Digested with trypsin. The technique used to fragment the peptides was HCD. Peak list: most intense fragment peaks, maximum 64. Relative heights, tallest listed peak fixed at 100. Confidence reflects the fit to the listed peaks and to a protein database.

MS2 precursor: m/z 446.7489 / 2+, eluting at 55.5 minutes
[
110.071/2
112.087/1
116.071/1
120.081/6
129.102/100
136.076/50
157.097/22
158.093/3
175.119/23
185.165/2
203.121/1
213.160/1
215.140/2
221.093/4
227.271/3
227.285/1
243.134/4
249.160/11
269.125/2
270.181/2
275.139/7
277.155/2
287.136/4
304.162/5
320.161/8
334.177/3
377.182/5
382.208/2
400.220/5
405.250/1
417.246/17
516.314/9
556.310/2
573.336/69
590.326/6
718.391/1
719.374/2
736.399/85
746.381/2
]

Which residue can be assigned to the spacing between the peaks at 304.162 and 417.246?
The spacing of 113.084 matches leucine or isoleucine (L/I), whose residue mass is 113.084.

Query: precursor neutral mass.
Take the m/z, subtract 1.00728, multiply what remains by 2, and you get 891.483 Da.

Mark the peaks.
112.087: Imm-R-NH3
129.102: a1
136.076: Imm-Y
157.097: b1
158.093: y1-NH3
175.119: y1
185.165: internal VL-CO
213.160: internal VL
215.140: internal LE-CO
221.093: internal YG
243.134: internal LE
270.181: internal GVL
287.136: y2-NH3
304.162: y2
320.161: b2
377.182: b3
400.220: y3-NH3
417.246: y3
516.314: y4
556.310: y5-NH3
573.336: y5
719.374: y6-NH3
736.399: y6

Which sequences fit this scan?
[Carbamyl]-IYGVLER, 85% / anything else, 15%